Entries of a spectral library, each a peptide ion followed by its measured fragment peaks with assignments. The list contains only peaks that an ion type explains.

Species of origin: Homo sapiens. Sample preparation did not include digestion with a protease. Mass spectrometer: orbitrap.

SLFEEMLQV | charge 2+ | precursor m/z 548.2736
84.0448 ... 10.9 (E-H2O immonium)
86.0969 ... 100.0 (L/I immonium)
101.0713 ... 14.4 (Q immonium)
102.0553 ... 3.1 (E immonium)
104.0532 ... 5.5 (M immonium)
118.0865 ... 15.9 (y1+)
120.0810 ... 21.8 (F immonium)
173.1285 ... 35.2 (a2+)
183.1128 ... 5.5 (b2-H2O+)
201.1232 ... 15.1 (b2+)
228.1343 ... 12.4 (y2-H2O+)
229.1184 ... 13.6 (y2-NH3+)
246.1448 ... 4.8 (y2+)
342.2025 ... 3.5 (y3-NH3+)
348.1915 ... 4.3 (b3+)
390.1337 ... 4.0 (EEM internal)
406.1612 ... 12.7 (FEE internal)
537.2001 ... 7.1 (FEEM internal)
588.2666 ... 6.7 (b5-H2O+)
606.2750 ... 8.4 (b5+)
719.3044 ... 2.8 (b6-H2O+)
737.3232 ... 8.5 (b6+)
Conf.: 99%

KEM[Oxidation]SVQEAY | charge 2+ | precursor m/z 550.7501
136.0762 ... 70.9 (Y immonium)
182.0818 ... 100.0 (y1+)
240.1351 ... 8.5 (b2-H2O+)
253.1190 ... 16.9 (y2+)
258.1461 ... 4.8 (b2+)
334.1437 ... 5.0 (M[Oxidation]SV internal)
341.1840 ... 6.6 (b3-CH4SO+)
405.1813 ... 6.8 (b3+)
462.2000 ... 6.7 (M[Oxidation]SVQ internal)
474.2032 ... 8.5 (b4-H2O+)
492.2109 ... 10.6 (b4+)
527.2855 ... 7.8 (b5-CH4SO+)
563.2899 ... 36.3 (a5+)
573.2750 ... 17.8 (b5-H2O+)
591.2828 ... 45.5 (b5+)
655.3433 ... 6.7 (b6-CH4SO+)
701.3320 ... 8.5 (b6-H2O+)
719.3416 ... 29.9 (b6+)
784.3846 ... 13.7 (b7-CH4SO+)
820.3908 ... 4.6 (a7+)
830.3781 ... 6.1 (b7-H2O+)
831.3616 ... 5.1 (b7-NH3+)
848.3853 ... 26.3 (b7+)
919.4215 ... 5.3 (b8+)
Conf.: 99%

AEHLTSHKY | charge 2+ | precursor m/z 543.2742
84.0812 ... 25.3 (K-NH3 immonium)
86.0970 ... 11.0 (L/I immonium)
102.0553 ... 6.1 (E immonium)
110.0716 ... 30.8 (H immonium)
136.0758 ... 5.9 (Y immonium)
173.0921 ... 7.7 (a2+)
201.0865 ... 5.6 (b2+)
309.1551 ... 4.1 (y5-H2O++)
310.1759 ... 18.9 (y2+)
320.1349 ... 5.9 (b3-H2O+)
338.1456 ... 30.8 (b3+)
423.2363 ... 3.8 (a4+)
434.2246 ... 4.3 (y7-H2O++)
447.2339 ... 4.7 (y3+)
451.2306 ... 7.3 (b4+)
454.2403 ... 14.3 (TSHK internal)
498.7493 ... 4.2 (y8-H2O++)
507.7544 ... 3.6 (y8++)
534.2626 ... 13.6 (y4+)
635.3158 ... 15.0 (y5+)
748.3945 ... 18.8 (y6+)
776.3697 ... 4.7 (b7+)
885.4559 ... 60.6 (y7+)
904.4615 ... 40.1 (b8+)
1085.5305 ... 100.0 (prec+)
Conf.: 99%

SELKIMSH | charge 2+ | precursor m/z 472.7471
156.0772 ... 100.0 (y1+)
189.0875 ... 69.2 (a2+)
217.0826 ... 86.3 (b2+)
225.0992 ... 25.6 (y2-H2O+)
243.1097 ... 68.1 (y2+)
308.1686 ... 8.3 (y5++)
330.1667 ... 6.8 (b3+)
356.1400 ... 7.9 (y3-H2O+)
364.7099 ... 11.1 (y6++)
374.1505 ... 41.7 (y3+)
460.2604 ... 8.2 (KIMS internal)
487.2339 ... 47.3 (y4+)
571.3459 ... 12.4 (b5+)
615.3297 ... 42.8 (y5+)
728.4142 ... 24.4 (y6+)
Conf.: 99%

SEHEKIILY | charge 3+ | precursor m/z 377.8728
136.0761 ... 100.0 (Y immonium)
182.0817 ... 38.6 (y1+)
189.0873 ... 10.0 (a2+)
217.0830 ... 4.9 (b2+)
336.1329 ... 3.9 (b3-H2O+)
354.1416 ... 19.0 (b3+)
395.2045 ... 4.1 (HEK internal)
483.1846 ... 20.6 (b4+)
611.2797 ... 18.1 (b5+)
696.3704 ... 20.2 (a6+)
706.3536 ... 19.8 (b6-H2O+)
724.3641 ... 39.8 (b6+)
809.4498 ... 34.7 (a7+)
837.4487 ... 9.6 (b7+)
Conf.: 99%

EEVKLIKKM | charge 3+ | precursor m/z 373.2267
84.0448 ... 32.8 (E-H2O immonium)
84.0812 ... 37.5 (K-NH3 immonium)
86.0969 ... 64.4 (L/I immonium)
102.0553 ... 13.5 (a1+)
104.0531 ... 39.7 (M immonium)
150.0584 ... 10.9 (y1+)
231.0974 ... 6.5 (a2+)
241.0818 ... 11.1 (b2-H2O+)
260.1693 ... 3.6 (y4++)
278.1532 ... 23.9 (y2+)
316.7120 ... 6.0 (y5++)
406.2473 ... 31.4 (y3+)
430.2925 ... 18.1 (y7++)
468.2450 ... 6.2 (b4-H2O+)
483.3658 ... 5.4 (KLIK internal)
485.8117 ... 5.1 (y8-H2O++)
519.3318 ... 14.3 (y4+)
581.3284 ... 47.2 (b5-H2O+)
632.4149 ... 16.4 (y5+)
694.4121 ... 9.1 (b6-H2O+)
743.4847 ... 14.7 (y6-NH3+)
760.5095 ... 43.4 (y6+)
950.5964 ... 13.4 (b8-H2O+)
968.6125 ... 100.0 (b8+)
Conf.: 99%